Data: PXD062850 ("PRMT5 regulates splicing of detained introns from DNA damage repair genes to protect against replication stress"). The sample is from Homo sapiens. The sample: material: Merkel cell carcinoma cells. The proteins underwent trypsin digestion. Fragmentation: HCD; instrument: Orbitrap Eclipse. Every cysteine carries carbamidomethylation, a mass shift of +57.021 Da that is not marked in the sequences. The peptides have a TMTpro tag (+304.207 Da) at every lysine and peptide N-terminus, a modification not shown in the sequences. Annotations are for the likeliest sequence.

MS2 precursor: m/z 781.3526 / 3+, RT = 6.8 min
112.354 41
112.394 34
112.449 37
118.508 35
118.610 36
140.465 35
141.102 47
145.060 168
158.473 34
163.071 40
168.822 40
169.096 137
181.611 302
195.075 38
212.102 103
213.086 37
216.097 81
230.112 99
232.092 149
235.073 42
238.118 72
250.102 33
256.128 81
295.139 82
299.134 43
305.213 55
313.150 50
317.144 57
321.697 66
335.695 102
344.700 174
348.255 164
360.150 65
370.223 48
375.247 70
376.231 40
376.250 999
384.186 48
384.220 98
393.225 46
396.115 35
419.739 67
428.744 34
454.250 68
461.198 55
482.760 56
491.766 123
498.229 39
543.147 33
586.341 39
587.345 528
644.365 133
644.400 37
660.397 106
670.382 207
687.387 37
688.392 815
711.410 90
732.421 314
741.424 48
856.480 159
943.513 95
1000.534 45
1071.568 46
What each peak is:
y2	163.071
y3	250.102
b1	376.250
b3	587.345
b4	688.392
b6	856.480
b7	943.513
b8	1000.534
b9	1071.568
y2-H2O	145.060
y3-H2O	232.092
y4-H2O	360.150
y5-H2O	461.198
b4-H2O	670.382
a1	348.255
a4	660.397
internal PA-CO	141.102
internal PA	169.096
internal PN	212.102
internal NT	216.097
internal QT	230.112
internal SM[Oxidation]	235.073
internal PAS-H2O	238.118
internal PAS	256.128
internal PNT-H2O	295.139
internal SQT-H2O	299.134
internal PNT	313.150
internal SQT	317.144
internal NTPA	384.186
internal PASGAN	498.229
cleaved tag	305.213
Assignment: APNTPASGANGDGSM[Oxidation]SQTQSGS 90%
Modifications: oxidation on M15
Formula: C85[13C]7H149N27[15N]2O40S
Theoretical neutral mass: 2341.0413 Da
Bond coverage: 9 of 21
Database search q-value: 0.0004
Source protein: Protease 1 (P15636)
Species: Achromobacter lyticus
Neutral mass: 2341.036 Da
Cleavage: one end was not made by the enzyme
Stretches of unproven order: P2-N3, P5-A6, N10-Q19, G21-S22